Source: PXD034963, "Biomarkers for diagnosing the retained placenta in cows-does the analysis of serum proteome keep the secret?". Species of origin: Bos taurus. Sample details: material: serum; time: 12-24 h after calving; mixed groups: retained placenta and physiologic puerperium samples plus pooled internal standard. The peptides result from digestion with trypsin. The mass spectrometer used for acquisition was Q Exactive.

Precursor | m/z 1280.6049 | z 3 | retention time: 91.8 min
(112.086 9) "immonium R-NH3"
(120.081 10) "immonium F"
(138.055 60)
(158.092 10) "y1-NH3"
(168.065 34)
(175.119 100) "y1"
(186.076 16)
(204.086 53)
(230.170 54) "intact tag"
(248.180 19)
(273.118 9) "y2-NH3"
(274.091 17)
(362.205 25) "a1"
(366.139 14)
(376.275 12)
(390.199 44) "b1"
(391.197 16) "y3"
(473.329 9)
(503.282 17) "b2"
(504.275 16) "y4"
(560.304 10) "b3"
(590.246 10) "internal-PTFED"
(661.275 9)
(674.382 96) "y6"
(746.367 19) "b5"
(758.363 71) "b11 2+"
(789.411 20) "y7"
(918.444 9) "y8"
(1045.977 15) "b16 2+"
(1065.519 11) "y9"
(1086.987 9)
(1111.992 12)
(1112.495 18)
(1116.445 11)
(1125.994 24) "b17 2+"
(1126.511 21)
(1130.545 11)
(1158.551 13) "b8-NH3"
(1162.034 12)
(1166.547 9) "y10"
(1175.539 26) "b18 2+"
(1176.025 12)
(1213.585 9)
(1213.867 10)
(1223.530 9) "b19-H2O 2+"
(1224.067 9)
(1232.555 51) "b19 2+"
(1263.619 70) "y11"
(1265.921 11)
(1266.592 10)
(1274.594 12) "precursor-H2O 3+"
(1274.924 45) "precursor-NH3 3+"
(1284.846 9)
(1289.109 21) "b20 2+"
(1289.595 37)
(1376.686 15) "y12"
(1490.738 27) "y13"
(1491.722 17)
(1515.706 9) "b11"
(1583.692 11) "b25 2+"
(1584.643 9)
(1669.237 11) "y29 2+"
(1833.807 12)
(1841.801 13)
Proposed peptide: (tmt)-C(cam)LGGEWSRPQDC(cam)ISTNC(cam)VNLPTFEDAVLTDR - very high, 99%
Molecular formula: C159[13C]4H256N45[15N]O55S3
Theoretical neutral mass: 3838.7916 Da
Share of listed intensity explained: 65%
Source protein: Complement factor H (CFH, Q28085)